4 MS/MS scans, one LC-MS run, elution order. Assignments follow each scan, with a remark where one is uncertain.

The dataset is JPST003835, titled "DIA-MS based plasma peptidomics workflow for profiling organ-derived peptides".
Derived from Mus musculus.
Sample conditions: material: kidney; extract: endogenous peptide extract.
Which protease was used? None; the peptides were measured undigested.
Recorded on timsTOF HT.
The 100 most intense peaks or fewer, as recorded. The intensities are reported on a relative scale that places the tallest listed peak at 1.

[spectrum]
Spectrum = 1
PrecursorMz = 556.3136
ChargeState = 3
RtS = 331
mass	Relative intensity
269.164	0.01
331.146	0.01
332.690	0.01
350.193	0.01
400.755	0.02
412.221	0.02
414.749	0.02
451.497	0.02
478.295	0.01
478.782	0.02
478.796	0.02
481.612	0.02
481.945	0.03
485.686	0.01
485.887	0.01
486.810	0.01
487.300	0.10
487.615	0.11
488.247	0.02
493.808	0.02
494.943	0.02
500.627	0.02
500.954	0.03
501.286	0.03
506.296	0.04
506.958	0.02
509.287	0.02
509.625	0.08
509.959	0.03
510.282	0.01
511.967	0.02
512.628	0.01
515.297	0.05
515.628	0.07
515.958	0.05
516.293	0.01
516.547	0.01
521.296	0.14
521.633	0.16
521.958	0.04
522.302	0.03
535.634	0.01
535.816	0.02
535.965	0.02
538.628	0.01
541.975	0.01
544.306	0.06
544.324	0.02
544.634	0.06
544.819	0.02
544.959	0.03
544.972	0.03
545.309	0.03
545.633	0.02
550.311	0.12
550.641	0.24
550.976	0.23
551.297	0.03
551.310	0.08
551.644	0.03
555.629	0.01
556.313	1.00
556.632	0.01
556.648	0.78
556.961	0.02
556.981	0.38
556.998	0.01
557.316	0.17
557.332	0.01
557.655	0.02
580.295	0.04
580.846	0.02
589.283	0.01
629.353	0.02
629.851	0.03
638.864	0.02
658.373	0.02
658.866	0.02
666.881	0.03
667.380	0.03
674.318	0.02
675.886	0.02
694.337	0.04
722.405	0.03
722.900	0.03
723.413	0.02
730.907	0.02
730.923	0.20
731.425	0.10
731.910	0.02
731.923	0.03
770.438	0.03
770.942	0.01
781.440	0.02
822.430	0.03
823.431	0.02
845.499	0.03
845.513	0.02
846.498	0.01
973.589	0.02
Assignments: 580.295 y6, 694.337 y7, 822.430 y8, 845.499 b7, 973.589 b8, 487.300 b8++, 544.324 b9++, 666.881 b12++, 730.923 b13++, 781.440 b14++, 629.353 b5-H2O, 478.295 b8-H2O++, 478.782 b8-NH3++, 535.816 b9-NH3++, 629.851 b11-NH3++, 722.405 b13-NH3++, 550.311 parent-H2O+++, 550.641 parent-NH3+++, 556.313 parent+++, 550.976 parent-NH3+++ iso1, 551.310 parent-NH3+++ iso2, 551.644 parent-NH3+++ iso3, 556.648 parent+++ iso1, 556.981 parent+++ iso2, 557.316 parent+++ iso3, 667.380 b12++ iso1, 722.900 b13-NH3++ iso1, 731.425 b13++ iso1, 731.923 b13++ iso2, 823.431 y8 iso1, 846.498 b7 iso1
Shortlist:
#1 QSFRKVVKNTSGKTS (confident, 99%)
Monoisotopic mass: 1665.9162 Da
Matched intensity: 67%
Organism: Mus musculus

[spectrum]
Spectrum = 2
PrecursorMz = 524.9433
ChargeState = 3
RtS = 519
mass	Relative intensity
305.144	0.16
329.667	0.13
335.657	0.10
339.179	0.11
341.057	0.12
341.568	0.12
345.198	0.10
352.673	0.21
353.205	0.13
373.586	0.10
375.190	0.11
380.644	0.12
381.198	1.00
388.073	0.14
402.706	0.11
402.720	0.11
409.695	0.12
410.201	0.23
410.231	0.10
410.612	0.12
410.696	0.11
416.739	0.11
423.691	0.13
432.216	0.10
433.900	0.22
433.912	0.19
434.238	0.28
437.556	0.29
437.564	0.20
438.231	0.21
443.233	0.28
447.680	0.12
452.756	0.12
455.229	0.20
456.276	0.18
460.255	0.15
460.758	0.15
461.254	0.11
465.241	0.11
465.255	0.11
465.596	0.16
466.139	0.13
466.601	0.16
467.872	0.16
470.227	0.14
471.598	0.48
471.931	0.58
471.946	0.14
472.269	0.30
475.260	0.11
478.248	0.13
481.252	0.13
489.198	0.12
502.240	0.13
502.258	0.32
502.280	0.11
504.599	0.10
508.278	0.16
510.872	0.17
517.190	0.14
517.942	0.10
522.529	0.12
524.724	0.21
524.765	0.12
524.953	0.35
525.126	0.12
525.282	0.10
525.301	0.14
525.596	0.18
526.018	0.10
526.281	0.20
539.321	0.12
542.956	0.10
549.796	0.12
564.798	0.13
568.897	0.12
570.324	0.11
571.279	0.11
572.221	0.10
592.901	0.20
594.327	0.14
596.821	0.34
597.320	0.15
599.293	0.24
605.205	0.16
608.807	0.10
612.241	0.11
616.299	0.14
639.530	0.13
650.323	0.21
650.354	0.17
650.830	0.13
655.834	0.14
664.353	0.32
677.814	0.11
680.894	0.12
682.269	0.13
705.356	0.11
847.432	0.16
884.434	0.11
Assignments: 570.324 y5, 596.821 y11++, 381.198 b3, 478.248 b4, 352.673 b6++, 409.695 b7++, 502.258 b9++, 664.353 b12++, 599.293 b11-NH3++, 655.834 b12-NH3++, 353.205 a3, 597.320 y11++ iso1
Shortlist:
#1 SRHPPENGKPNILN (fairly confident, 90%)
Monoisotopic mass: 1571.8168 Da
Matched intensity: 19%
Organism: Mus musculus

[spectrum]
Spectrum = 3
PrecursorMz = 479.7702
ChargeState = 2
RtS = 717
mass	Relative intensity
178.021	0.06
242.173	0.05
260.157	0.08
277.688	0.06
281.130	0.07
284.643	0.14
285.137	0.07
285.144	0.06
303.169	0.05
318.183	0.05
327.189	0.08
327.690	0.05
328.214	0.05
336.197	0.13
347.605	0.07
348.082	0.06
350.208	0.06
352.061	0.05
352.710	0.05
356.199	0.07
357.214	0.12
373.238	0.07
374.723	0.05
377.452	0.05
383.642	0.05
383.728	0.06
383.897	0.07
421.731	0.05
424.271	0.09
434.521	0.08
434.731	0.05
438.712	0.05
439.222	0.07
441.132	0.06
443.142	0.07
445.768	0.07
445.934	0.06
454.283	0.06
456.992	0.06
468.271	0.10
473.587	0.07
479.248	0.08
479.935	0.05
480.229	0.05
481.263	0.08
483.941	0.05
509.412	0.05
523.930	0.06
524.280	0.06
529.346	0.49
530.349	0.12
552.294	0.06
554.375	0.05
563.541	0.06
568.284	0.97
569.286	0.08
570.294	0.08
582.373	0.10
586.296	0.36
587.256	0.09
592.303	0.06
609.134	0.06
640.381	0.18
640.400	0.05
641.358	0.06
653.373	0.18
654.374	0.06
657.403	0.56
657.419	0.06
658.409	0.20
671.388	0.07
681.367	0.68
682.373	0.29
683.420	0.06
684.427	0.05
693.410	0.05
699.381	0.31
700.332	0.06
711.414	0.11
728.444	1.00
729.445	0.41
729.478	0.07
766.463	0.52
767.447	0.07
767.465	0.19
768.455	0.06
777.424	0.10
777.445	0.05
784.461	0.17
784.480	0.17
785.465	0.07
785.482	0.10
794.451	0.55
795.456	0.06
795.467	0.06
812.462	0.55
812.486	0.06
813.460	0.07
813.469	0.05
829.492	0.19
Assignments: 260.157 y2, 529.346 y4, 657.403 y5, 728.444 y6, 829.492 y7, 586.296 b5, 699.381 b6, 812.462 b7, 640.381 y5-NH3, 711.414 y6-NH3, 568.284 b5-H2O, 284.643 b5-H2O++, 285.137 b5-NH3++, 681.367 b6-H2O, 794.451 b7-H2O, 671.388 a6, 285.144 b5-H2O++ iso1, 530.349 y4 iso1, 569.286 b5-H2O iso1, 658.409 y5 iso1, 682.373 b6-H2O iso1, 729.445 y6 iso1, 795.456 b7-H2O iso1, 813.460 b7 iso1, 813.469 b7 iso1
Shortlist:
#1 ETAQRLIQ (confident, 99%)
Monoisotopic mass: 957.5243 Da
Matched intensity: 57%
Organism: Mus musculus

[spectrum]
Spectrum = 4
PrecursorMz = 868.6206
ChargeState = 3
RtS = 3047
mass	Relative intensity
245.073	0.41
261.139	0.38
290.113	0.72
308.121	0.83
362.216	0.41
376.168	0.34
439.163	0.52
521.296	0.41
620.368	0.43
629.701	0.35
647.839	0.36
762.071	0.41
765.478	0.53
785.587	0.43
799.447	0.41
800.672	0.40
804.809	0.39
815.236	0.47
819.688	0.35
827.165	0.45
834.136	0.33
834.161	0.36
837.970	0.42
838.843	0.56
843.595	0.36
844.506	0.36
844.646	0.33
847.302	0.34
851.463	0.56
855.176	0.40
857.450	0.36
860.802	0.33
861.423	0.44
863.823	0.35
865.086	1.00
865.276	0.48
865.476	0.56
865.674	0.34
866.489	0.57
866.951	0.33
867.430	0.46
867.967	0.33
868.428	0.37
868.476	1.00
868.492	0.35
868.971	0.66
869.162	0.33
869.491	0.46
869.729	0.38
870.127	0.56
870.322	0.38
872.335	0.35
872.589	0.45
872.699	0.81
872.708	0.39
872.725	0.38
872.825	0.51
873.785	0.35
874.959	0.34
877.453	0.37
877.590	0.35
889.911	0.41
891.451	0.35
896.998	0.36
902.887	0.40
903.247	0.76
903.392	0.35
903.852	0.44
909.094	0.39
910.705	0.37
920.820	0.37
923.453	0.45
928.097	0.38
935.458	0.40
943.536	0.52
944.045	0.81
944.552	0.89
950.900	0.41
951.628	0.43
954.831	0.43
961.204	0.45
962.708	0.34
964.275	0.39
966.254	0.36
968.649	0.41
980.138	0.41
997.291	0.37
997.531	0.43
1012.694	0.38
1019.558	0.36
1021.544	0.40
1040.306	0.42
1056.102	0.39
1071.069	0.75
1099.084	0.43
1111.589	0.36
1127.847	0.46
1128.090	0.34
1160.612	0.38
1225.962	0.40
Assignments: -
Shortlist: not identified